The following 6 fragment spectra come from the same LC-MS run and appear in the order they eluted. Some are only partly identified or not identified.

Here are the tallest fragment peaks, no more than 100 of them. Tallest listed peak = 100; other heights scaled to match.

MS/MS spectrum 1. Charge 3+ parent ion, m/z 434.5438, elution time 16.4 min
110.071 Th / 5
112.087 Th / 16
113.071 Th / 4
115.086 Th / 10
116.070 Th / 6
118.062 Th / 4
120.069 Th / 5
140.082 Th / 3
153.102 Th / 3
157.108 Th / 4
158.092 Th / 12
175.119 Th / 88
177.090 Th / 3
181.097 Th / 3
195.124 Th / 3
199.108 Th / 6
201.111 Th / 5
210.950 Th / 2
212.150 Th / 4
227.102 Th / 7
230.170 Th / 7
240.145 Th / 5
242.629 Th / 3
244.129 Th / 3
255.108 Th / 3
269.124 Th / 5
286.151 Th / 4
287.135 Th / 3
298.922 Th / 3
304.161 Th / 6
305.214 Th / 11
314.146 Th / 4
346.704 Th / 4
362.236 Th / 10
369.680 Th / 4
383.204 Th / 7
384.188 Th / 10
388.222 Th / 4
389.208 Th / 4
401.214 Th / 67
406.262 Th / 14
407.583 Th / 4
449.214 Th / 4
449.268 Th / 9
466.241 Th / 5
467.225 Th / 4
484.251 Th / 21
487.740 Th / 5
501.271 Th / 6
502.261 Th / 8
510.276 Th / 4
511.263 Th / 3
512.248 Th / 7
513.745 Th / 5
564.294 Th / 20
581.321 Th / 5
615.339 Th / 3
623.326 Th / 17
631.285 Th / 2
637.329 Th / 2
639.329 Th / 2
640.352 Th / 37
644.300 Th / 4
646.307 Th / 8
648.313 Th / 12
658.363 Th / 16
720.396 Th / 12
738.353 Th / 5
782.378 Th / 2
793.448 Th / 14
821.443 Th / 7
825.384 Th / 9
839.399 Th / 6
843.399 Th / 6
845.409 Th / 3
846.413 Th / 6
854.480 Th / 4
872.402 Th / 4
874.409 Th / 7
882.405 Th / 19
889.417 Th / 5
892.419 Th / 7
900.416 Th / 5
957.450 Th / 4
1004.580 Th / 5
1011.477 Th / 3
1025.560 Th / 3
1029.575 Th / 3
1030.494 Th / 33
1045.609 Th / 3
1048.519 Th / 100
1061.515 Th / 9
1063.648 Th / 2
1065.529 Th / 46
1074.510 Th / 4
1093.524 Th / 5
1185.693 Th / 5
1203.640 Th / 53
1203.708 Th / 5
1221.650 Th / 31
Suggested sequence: [TMTpro]-GSDRT[Phospho]PER
Confidence: 0.99
Mods: a TMTpro tag on the N-terminus and phosphorylation on T5; Bond coverage: 7 of 7; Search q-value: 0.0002
Fragment matches: 112.087 [imm(R-NH3)], 157.108 [y1-H2O], 158.092 [y1-NH3], 175.119 [y1], 201.111 [y3²⁺], 242.629 [y4-H3PO4²⁺], 286.151 [y2-H2O], 287.135 [y2-NH3], 304.161 [y2], 305.214 [tag ion], 362.236 [b1], 383.204 [y3-H2O], 384.188 [y3-NH3], 401.214 [y3], 449.268 [b2], 484.251 [y4-H3PO4], 564.294 [b3], 640.352 [y5-H3PO4], 720.396 [b4]

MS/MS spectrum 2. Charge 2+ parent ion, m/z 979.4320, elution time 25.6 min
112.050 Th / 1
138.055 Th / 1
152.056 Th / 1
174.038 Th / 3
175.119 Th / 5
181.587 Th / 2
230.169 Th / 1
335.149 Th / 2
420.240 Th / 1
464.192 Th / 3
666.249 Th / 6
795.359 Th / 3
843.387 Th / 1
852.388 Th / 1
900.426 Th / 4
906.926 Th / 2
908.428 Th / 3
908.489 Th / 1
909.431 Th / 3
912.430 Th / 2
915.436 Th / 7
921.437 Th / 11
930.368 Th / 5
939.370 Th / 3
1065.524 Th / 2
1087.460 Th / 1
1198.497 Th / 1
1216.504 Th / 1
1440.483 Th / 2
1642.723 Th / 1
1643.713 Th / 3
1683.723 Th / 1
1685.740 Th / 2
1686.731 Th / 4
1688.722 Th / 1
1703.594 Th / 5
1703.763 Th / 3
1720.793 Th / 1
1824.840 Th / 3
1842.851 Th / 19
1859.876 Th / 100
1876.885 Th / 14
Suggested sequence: [TMTpro]-GGS[Phospho]REYETGGGSSSSR
Confidence: 0.90
Mods: a TMTpro tag on the N-terminus and phosphorylation on S3; Bond coverage: 4 of 15; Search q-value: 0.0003
Fragment matches: 175.119 [y1], 795.359 [y9], 843.387 [b15-H3PO4²⁺], 1065.524 [b7-H3PO4], 1087.460 [y11], 1198.497 [y12-H2O], 1216.504 [y12], 1685.740 [b15-H3PO4], 1686.731 [b15-H3PO4 iso1]

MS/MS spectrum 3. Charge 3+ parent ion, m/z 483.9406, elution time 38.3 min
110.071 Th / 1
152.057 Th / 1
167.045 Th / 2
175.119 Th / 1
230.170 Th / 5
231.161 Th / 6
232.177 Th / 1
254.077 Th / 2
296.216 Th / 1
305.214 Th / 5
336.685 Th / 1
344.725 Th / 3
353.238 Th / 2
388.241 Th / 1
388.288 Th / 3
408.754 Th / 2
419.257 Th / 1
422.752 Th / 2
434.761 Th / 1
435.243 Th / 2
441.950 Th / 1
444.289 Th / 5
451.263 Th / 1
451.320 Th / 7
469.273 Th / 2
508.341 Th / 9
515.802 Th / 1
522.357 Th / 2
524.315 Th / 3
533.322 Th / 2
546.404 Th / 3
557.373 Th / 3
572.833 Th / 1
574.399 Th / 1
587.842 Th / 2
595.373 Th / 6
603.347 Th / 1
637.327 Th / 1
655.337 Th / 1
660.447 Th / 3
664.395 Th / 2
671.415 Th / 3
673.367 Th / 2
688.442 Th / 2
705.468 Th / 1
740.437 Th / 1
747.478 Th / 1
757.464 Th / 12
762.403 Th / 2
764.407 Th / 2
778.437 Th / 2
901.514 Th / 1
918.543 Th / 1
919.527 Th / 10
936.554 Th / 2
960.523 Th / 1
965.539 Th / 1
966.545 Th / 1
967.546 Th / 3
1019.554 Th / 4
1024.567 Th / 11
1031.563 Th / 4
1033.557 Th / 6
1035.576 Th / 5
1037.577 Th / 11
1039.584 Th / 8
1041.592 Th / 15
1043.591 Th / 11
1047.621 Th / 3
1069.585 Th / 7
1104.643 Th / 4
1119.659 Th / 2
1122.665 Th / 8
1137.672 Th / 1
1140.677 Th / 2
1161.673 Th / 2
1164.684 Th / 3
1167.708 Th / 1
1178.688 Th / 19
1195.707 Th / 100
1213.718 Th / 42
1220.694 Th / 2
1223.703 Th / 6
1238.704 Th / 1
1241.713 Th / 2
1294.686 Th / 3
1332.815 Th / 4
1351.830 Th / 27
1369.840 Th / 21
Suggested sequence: [TMTpro]-RINS[Phospho]SGK[TMTpro]
Confidence: 0.80
Lower-ranked matches: [TMTpro]-RINSS[Phospho]GK[TMTpro], 0.10
The fragments leave the site open.
Fragment matches (best match): 231.161 [b1²⁺], 305.214 [tag ion], 344.725 [b3²⁺], 422.752 [b5-H3PO4²⁺], 451.263 [b6-H3PO4²⁺], 451.320 [y1], 508.341 [y2], 546.404 [a2], 557.373 [b2-NH3], 574.399 [b2], 595.373 [y3], 660.447 [a3], 664.395 [y4-H3PO4], 671.415 [b3-NH3], 688.442 [b3], 757.464 [b4-H3PO4], 778.437 [y5-H3PO4], 901.514 [b6-H3PO4]

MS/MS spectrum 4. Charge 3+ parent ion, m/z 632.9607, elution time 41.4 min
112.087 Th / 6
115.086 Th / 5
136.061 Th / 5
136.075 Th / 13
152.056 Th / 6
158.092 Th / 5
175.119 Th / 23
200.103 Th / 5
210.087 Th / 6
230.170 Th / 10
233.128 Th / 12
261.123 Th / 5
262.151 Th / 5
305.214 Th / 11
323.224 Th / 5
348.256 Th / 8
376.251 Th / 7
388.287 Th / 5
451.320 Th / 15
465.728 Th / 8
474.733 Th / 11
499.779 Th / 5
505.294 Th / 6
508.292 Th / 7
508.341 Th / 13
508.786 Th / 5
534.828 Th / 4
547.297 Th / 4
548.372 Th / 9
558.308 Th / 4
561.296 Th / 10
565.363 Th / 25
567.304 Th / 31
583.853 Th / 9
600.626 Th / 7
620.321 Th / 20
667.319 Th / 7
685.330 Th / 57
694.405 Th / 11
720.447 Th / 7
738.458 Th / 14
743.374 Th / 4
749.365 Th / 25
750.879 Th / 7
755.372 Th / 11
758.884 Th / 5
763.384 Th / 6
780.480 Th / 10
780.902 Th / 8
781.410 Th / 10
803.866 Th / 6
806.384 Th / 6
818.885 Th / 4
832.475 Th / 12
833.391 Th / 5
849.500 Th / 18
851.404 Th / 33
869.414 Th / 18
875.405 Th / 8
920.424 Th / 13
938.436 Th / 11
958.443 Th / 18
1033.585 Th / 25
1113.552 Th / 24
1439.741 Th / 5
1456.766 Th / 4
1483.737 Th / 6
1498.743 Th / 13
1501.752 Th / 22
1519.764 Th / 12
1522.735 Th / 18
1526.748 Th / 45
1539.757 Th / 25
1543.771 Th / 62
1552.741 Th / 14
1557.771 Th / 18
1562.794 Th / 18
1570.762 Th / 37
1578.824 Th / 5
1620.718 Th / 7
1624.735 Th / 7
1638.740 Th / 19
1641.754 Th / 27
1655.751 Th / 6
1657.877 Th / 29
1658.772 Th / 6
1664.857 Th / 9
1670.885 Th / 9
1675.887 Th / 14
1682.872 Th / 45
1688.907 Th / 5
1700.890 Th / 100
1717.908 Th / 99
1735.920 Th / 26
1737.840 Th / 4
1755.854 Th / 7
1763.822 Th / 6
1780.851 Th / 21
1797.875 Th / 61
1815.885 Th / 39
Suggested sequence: [TMTpro]-AEDEGS[Phospho]TEEGGK[TMTpro]
Confidence: 0.65
Lower-ranked matches: [TMTpro]-AEDEGST[Phospho]EEGGK[TMTpro], 0.20
The fragments leave the site open.
Fragment matches (best match): 305.214 [tag ion], 348.256 [a1], 376.251 [b1], 451.320 [y1], 505.294 [b2], 508.341 [y2], 565.363 [y3], 620.321 [b3], 694.405 [y4], 749.365 [b4], 806.384 [b5], 875.405 [b6-H3PO4]

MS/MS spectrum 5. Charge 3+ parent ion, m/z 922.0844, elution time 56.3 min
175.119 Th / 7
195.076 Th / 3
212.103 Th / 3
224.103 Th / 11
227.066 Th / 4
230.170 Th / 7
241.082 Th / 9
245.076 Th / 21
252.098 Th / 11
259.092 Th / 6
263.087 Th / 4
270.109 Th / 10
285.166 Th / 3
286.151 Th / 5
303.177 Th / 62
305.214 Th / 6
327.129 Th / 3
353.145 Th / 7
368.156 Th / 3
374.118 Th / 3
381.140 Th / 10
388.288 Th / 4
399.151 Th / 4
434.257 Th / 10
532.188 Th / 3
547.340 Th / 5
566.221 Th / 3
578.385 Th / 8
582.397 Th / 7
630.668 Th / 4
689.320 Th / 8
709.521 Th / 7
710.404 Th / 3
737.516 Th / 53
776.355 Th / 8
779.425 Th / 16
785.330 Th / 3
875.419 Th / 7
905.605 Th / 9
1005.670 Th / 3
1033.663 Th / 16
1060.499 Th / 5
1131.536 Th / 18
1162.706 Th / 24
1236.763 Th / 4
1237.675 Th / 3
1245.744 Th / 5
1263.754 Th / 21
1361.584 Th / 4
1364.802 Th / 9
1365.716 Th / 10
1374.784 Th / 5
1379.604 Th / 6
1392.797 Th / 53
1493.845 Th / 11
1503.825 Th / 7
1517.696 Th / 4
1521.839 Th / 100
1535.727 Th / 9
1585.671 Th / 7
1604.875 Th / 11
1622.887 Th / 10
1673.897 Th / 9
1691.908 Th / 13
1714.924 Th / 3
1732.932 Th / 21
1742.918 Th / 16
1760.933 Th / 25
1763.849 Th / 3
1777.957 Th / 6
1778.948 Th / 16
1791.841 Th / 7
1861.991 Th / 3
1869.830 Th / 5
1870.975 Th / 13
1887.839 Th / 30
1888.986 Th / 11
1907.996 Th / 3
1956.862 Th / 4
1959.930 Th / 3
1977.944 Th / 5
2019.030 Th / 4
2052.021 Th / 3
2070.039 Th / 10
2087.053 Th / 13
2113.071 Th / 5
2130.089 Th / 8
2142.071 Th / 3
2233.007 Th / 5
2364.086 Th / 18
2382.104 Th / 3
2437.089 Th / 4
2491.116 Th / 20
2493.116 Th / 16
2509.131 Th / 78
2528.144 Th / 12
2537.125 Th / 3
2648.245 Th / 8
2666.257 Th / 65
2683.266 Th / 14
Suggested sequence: [TMTpro]-ELYS[Phospho]PSGERDDAGQVSPSSDQR
Confidence: 0.98
Mods: a TMTpro tag on the N-terminus and phosphorylation on S4; Bond coverage: 13 of 21; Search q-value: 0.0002
Fragment matches: 175.119 [y1], 285.166 [y2-H2O], 286.151 [y2-NH3], 303.177 [y2], 305.214 [tag ion], 434.257 [b1], 547.340 [b2], 689.320 [y6], 710.404 [b3], 776.355 [y7], 779.425 [b4-H3PO4], 875.419 [y8], 1060.499 [y10], 1131.536 [y11], 1361.584 [y13], 1517.696 [y14], 1535.727 [b11-H3PO4], 1791.841 [b14-H3PO4], 1869.830 [y18-H2O], 1887.839 [y18], 1956.862 [y19-H3PO4], 1977.944 [b16-H3PO4], 2233.007 [y21-H3PO4], 2364.086 [b20-H3PO4]

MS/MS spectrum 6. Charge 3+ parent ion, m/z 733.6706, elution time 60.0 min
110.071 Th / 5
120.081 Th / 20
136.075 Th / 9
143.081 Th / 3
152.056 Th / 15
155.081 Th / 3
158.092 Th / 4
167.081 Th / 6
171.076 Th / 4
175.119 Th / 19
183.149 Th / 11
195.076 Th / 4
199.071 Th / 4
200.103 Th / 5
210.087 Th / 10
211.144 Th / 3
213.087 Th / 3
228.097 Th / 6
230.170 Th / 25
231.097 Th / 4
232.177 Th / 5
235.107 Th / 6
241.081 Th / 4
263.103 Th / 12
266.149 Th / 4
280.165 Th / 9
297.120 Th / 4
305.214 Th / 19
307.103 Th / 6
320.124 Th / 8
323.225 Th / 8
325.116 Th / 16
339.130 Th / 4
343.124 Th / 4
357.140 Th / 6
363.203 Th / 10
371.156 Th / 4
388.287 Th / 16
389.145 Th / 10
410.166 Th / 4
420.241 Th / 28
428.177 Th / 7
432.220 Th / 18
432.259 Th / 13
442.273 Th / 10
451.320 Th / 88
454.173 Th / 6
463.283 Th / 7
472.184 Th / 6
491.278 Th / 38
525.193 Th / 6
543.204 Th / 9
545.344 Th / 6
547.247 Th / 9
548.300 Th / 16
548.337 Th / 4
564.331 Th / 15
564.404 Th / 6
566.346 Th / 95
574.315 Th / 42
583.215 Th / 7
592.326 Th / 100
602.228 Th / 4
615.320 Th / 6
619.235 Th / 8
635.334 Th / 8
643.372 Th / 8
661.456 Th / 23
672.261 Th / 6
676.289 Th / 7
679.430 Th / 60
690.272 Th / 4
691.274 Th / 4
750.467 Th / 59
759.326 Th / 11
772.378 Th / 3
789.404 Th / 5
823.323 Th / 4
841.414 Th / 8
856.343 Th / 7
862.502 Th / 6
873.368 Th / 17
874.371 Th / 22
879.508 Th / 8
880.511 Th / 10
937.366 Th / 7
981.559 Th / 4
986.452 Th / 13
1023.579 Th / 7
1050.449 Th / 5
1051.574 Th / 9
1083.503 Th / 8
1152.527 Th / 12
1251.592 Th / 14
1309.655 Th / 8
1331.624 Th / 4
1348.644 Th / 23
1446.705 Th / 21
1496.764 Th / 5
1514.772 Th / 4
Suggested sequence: [TMTpro]-DATPPVS[Phospho]PINM[Oxidation]EDQER
Confidence: 0.99
Mods: a TMTpro tag on the N-terminus, phosphorylation on S7 and oxidation on M11; Bond coverage: 10 of 15; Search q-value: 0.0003
Fragment matches: 158.092 [y1-NH3], 175.119 [y1], 305.214 [tag ion], 420.241 [b1], 432.220 [y3], 463.283 [a2], 491.278 [b2], 547.247 [y4], 564.331 [a3], 574.315 [b3-H2O], 592.326 [b3], 676.289 [y5], 759.326 [y6-CH4SO], 823.323 [y6], 873.368 [y7-CH4SO], 937.366 [y7], 986.452 [y8-CH4SO], 1050.449 [y8], 1051.574 [b8-H3PO4], 1083.503 [y9-CH4SO]

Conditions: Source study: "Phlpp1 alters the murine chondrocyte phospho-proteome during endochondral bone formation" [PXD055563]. The sample was obtained from Mus musculus. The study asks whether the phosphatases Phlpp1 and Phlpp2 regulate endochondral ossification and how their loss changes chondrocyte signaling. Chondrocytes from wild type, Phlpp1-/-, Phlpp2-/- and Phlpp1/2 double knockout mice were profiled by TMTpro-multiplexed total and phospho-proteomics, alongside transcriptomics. Sample details: material: chondrocytes; extract: phosphopeptide enriched (Fe-NTA); fraction: 03. Digestion of the proteins employed trypsin. Mass spectrometer: Orbitrap Fusion Lumos.